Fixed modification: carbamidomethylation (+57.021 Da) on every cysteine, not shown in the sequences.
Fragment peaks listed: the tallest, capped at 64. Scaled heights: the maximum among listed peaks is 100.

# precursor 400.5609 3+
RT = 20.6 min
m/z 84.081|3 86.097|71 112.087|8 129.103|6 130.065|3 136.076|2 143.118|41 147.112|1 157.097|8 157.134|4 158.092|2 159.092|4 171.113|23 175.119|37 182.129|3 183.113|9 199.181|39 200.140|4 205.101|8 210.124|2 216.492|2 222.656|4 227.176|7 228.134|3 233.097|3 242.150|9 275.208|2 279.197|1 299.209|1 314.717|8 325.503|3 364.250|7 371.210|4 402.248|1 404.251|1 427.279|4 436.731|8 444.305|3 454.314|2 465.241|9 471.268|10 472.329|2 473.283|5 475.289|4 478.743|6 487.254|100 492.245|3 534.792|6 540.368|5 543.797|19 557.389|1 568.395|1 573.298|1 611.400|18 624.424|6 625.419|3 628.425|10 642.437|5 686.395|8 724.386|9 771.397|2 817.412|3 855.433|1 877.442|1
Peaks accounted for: y1 +R = 175.119, y4 +PQA = 471.268, y6^2+ +NR = 371.210, y7^2+ +M = 436.731, y8^2+ +T = 487.254, y9^2+ +I = 543.797, b2 +LI = 227.176, y1-17 = 158.092, y6-17 = 724.386, y7-17 = 855.433, y8-17^2+ = 478.743, y9-18^2+ = 534.792, a2 = 199.181, int(TM-28) = 205.101, int(TM) = 233.097, Imm-L/I = 86.097, Imm-R-17 = 112.087
Putative IDs: {"LITMNRPQAR": "high"}
Modifications: none
Calculated mass: 1198.6605 Da
Error: +0.3 ppm
Explained intensity: 57%
Protein's organism: Frankia alni
Precursor neutral mass: 1198.661 Da

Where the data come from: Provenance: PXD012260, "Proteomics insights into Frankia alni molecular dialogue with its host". The origin of the sample is Frankia alni ACN14a. Recorded for this sample: strain: ACN14a. Protein digestion was performed with trypsin. Mass spectrometer used: Q Exactive.